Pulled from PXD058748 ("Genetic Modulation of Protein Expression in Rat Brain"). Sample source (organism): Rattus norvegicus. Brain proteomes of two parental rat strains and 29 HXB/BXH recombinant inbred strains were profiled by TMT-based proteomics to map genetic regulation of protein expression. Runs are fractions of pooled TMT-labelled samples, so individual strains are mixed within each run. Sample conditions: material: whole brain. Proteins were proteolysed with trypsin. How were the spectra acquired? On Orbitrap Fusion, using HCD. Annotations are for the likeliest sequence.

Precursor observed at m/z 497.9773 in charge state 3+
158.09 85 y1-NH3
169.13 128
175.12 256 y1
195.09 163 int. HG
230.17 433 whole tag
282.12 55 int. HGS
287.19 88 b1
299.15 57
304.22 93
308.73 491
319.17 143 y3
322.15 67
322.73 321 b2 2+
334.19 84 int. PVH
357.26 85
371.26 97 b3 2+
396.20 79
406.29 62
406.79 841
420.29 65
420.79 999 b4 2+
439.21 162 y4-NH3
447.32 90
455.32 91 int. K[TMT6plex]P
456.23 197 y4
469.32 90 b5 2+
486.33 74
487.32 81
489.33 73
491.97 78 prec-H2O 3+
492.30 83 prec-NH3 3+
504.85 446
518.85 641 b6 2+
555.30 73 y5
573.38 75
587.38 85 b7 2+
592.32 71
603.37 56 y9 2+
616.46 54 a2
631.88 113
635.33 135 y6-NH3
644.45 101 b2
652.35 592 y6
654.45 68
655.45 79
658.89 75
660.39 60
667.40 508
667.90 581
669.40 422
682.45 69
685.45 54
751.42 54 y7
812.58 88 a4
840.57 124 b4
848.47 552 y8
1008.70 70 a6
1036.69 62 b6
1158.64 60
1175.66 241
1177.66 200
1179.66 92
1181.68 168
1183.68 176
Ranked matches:
  [TMT6plex]-GK[TMT6plex]PVPVHGSR - 0.99
Modified residues: a TMT 6/10/11-plex tag on the N-terminus and a TMT 6/10/11-plex tag on K2
Chemical formula: C61[13C]8H116N18[15N]2O16
Monoisotopic mass: 1490.9087 Da
Bonds covered: 8 of 9
From protein: 2',3'-cyclic-nucleotide 3'-phosphodiesterase (Cnp, P13233)
Precursor neutral mass: 1490.910 Da